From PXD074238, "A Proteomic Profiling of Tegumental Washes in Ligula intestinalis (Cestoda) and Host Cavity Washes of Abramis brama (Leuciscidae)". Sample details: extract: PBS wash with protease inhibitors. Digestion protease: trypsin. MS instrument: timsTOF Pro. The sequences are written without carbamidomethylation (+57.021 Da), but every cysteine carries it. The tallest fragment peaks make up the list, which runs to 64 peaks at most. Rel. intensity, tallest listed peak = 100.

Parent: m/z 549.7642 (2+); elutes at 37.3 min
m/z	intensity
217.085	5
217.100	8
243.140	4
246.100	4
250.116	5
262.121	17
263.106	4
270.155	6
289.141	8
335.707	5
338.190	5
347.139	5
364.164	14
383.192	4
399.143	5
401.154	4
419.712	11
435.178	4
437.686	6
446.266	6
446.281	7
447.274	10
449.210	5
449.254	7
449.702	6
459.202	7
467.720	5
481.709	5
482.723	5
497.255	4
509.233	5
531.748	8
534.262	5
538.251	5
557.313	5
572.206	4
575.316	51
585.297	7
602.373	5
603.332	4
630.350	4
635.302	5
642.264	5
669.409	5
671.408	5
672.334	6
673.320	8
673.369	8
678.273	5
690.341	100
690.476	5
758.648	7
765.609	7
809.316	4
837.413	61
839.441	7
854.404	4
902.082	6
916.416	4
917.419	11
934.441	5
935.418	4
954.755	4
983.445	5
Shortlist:
- FNFDQ(deam)TAVR 98%
Elemental formula: C49H71N13O16
Calculated mass: 1097.5142 Da
Error: -0.3 ppm
Matched intensity: 46%
Measured neutral mass: 1097.514 Da
Order not fixed by the main ion series: F1-N2, T6-R9
Peak identities:
217.085	5	unassigned
217.100	8	unassigned
243.140	4	unassigned
246.100	4	unassigned
250.116	5	unassigned
262.121	17	b2
263.106	4	unassigned
270.155	6	unassigned
289.141	8	unassigned
335.707	5	unassigned
338.190	5	unassigned
347.139	5	unassigned
364.164	14	unassigned
383.192	4	unassigned
399.143	5	unassigned
401.154	4	unassigned
419.712	11	unassigned
435.178	4	unassigned
437.686	6	unassigned
446.266	6	y4
446.281	7	unassigned
447.274	10	unassigned
449.210	5	unassigned
449.254	7	unassigned
449.702	6	unassigned
459.202	7	unassigned
467.720	5	y8-NH3++
481.709	5	unassigned
482.723	5	unassigned
497.255	4	unassigned
509.233	5	unassigned
531.748	8	unassigned
534.262	5	unassigned
538.251	5	unassigned
557.313	5	y5-H2O
572.206	4	unassigned
575.316	51	y5
585.297	7	unassigned
602.373	5	unassigned
603.332	4	unassigned
630.350	4	unassigned
635.302	5	unassigned
642.264	5	unassigned
669.409	5	unassigned
671.408	5	unassigned
672.334	6	y6-H2O
673.320	8	y6-NH3
673.369	8	unassigned
678.273	5	unassigned
690.341	100	y6
690.476	5	unassigned
758.648	7	unassigned
765.609	7	unassigned
809.316	4	unassigned
837.413	61	y7
839.441	7	unassigned
854.404	4	unassigned
902.082	6	unassigned
916.416	4	unassigned
917.419	11	unassigned
934.441	5	y8-NH3
935.418	4	unassigned
954.755	4	unassigned
983.445	5	unassigned